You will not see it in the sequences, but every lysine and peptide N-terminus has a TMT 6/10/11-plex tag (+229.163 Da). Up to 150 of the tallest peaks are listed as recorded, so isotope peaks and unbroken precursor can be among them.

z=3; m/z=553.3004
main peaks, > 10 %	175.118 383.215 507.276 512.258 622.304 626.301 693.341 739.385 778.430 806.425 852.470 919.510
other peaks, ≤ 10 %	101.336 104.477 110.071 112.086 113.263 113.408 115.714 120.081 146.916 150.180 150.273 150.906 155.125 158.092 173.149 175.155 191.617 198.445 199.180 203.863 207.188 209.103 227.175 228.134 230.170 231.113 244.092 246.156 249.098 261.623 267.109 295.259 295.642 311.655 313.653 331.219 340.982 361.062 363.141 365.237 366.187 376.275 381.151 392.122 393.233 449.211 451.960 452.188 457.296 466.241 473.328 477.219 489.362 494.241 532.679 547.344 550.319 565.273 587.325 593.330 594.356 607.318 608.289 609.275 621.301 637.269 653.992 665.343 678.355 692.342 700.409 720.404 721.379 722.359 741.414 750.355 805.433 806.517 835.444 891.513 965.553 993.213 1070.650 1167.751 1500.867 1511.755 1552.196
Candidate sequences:
- YNDALIINEHAR - 99%
Chemical formula: C70[13C]4H117N20[15N]O22; Calculated monoisotopic mass: 1656.8787 Da; Mass error: +0.4 ppm; Bond coverage: 11 of 11
Ion assignments: H immonium = 110.071, R-17 immonium = 112.086, y_1-17 = 158.092, y_1 = 175.118, LI-28 internal = 199.180, HA internal = 209.103, LI internal = 227.175, IN internal = 228.134, intact tag = 230.170, NE internal = 244.092, y_2 = 246.156, EH-18 internal = 249.098, EH internal = 267.109, y_5^2 = 313.653, NEH-18 internal = 363.141, a_1 = 365.237, y_3-17 = 366.187, NEH internal = 381.151, y_3 = 383.215, b_1 = 393.233, NEHA internal = 452.188, b_2 = 507.276, y_4 = 512.258, y_5-18 = 608.289, y_5-17 = 609.275, b_3 = 622.304, y_5 = 626.301, a_4 = 665.343, b_4 = 693.341, y_6-18 = 721.379, y_6-17 = 722.359, y_6 = 739.385, a_5 = 778.430, b_5 = 806.425, y_7-17 = 835.444, y_7 = 852.470, a_6 = 891.513, b_6 = 919.510, y_8 = 965.553

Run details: Species: Canis lupus familiaris. Digestion enzyme: trypsin. MS instrument: Orbitrap Fusion Lumos.